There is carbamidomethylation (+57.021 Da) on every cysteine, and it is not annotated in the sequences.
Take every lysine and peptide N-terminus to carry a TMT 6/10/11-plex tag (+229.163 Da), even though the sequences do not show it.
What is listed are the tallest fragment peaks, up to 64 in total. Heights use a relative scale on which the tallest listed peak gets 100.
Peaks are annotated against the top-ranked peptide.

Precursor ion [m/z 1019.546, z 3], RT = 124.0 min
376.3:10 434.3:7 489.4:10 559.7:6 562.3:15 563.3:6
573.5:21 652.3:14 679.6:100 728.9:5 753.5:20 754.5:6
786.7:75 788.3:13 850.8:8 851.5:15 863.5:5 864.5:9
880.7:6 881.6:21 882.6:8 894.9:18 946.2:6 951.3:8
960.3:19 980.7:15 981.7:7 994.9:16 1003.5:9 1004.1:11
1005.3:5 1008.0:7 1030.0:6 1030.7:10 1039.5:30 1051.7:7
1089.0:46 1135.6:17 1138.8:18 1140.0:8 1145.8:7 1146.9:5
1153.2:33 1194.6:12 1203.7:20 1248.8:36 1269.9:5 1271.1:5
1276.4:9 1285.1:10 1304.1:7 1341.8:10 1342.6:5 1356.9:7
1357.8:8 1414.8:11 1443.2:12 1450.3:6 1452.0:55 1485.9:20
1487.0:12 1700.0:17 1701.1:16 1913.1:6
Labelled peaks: 376.3 [y(1)] | 489.4 [y(2)] | 652.3 [y(3)] | 753.5 [y(4)] | 881.6 [y(5)] | 980.7 [y(6)] | 1051.7 [y(7)] | 1138.8 [y(8)] | 1269.9 [y(9)] | 1356.9 [y(10)] | 1485.9 [y(11)] | 1700.0 [y(13)] | 1135.6 [y(16)++] | 434.3 [b(2)] | 562.3 [b(3)] | 788.3 [b(5)] | 1145.8 [b(6)] | 573.5 [b(6)++] | 1357.8 [b(8)] | 728.9 [b(9)++] | 786.7 [b(10)++] | 894.9 [b(12)++] | 960.3 [b(13)++] | 1003.5 [b(14)++] | 1039.5 [b(15)++] | 1089.0 [b(16)++] | 1285.1 [b(19)++] | 863.5 [y(5)-H2O] | 864.5 [y(5)-NH3] | 1030.0 [b(15)-H2O++] | 1194.6 [b(18)-H2O++ or b(18)-NH3++] | 563.3 [b(3) 13C] | 754.5 [y(4) 13C] | 882.6 [y(5) 13C] | 981.7 [y(6) 13C] | 1146.9 [b(6) 13C] | 1487.0 [y(11) 13C]
Matches:
1. GFQPEKPDVDESMSAVQTYLK [0.99]
Mods: only the fixed ones | Share of listed intensity explained: 55% | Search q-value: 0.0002 | Taxon: Paratrimastix pyriformis | Order taken from the database: G1-F2, P4-E5, P7-D8

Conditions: Taxon: Paratrimastix pyriformis. Recorded for this sample: material: cells; tmt channels: differential centrifugation subcellular fractions (LOPIT). Proteins were proteolysed with trypsin. How were the spectra acquired? On Orbitrap Fusion, using CID. MS2 resolution: low (0.5 m/z tolerance).